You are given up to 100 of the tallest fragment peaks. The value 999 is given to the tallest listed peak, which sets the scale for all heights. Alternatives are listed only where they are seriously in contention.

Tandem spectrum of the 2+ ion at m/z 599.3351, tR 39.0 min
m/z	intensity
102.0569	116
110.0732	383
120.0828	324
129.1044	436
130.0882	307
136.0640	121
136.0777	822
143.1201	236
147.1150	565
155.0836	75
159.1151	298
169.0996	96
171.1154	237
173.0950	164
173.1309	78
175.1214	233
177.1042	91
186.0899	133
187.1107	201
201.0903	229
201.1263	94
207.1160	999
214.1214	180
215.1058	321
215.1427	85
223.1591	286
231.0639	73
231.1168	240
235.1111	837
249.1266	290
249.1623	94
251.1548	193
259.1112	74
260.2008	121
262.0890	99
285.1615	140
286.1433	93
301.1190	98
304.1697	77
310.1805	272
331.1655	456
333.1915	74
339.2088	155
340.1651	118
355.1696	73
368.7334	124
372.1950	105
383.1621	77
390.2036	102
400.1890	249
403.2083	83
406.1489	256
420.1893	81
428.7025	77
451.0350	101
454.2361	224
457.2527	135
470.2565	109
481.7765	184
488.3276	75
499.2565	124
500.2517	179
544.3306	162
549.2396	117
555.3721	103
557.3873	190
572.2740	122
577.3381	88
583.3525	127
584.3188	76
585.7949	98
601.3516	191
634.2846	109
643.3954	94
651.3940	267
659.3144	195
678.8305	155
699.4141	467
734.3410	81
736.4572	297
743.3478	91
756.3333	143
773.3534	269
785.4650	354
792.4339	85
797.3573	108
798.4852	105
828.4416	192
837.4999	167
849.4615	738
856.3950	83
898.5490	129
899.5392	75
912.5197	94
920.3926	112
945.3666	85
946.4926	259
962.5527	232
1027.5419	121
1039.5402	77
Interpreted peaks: [(147.12, "y1 +K"), (390.20, "y3 +QD"), (699.41, "y6 +VPI"), (798.49, "y7 +V"), (912.52, "y8 +N"), (215.11, "b2 +VD"), (286.14, "b3 +A"), (400.19, "b4 +N"), (499.26, "b5 +V"), (129.10, "y1-18"), (130.09, "y1-17"), (372.20, "y3-18"), (383.16, "b4-17"), (187.11, "a2")]
Match: VDANVVPIQDK
Est. probability: 0.90
Modifications: none
Elemental formula: C52H88N14O18
Calculated mass: 1196.6401 Da
Error: +13.0 ppm
Intensity explained: 17%
Bond coverage: 6 of 10
Protein match: histidine kinase (BTBSAS_70073, A0A1D2LG12)
Precursor neutral mass: 1196.656 Da
Order not fixed by the main ion series: V1-D2, V6-I8, Q9-D10
Another precursor seems to contribute: EFM[Oxidation]NSDFYK/2 at m/z 598.76, with y2 310.18, y3 457.25, y5 659.31, y6 773.35, y7 920.39

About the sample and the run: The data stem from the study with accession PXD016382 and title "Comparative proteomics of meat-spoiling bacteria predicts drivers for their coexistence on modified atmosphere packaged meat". Recorded for this sample: material: bacterial cells; medium: meat simulation medium; time: exponential growth phase. Proteolytic enzyme: trypsin. The instrument was Q Exactive HF-X, and the fragmentation method was HCD.